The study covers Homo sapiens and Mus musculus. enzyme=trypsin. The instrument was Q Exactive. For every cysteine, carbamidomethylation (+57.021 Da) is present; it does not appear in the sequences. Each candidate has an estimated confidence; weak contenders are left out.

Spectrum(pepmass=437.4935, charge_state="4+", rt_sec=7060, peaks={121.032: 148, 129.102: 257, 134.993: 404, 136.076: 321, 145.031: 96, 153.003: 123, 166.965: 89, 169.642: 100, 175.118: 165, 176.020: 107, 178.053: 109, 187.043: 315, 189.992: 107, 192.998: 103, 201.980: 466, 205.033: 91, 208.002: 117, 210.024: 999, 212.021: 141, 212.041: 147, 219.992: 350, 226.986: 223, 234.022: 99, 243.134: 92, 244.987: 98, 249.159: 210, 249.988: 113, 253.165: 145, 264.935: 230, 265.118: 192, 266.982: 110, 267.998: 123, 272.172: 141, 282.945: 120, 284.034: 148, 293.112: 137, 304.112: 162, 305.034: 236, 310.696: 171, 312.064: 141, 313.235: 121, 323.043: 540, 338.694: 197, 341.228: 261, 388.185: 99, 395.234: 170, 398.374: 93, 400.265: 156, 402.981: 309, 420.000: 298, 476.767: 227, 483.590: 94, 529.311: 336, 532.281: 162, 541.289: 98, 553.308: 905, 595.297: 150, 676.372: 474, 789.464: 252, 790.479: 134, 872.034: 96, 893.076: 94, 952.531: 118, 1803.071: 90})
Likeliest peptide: LRAPDLEYLFEKPR
Match confidence: high, 99%
Molecular formula: C81H127N21O22; Monoisotopic mass: 1745.9465 Da; Precursor error: -0.9 ppm; Explained intensity: 32%; Bond coverage: 10 of 13; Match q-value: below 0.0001; Observed mass: 1745.945 Da; Order taken from the database: L1-A3, P4-D5
Assignments:
y1 175.118
y2 272.172
y3 400.265
y4 529.311
y5 676.372
y5(2+) 338.694
y6 789.464
y6(2+) 395.234
y7 952.531
y7(2+) 476.767
y8(2+) 541.289
b3 341.228
b5 553.308
y8-H2O(2+) 532.281
b2-NH3 253.165
a3 313.235
immonium Y 136.076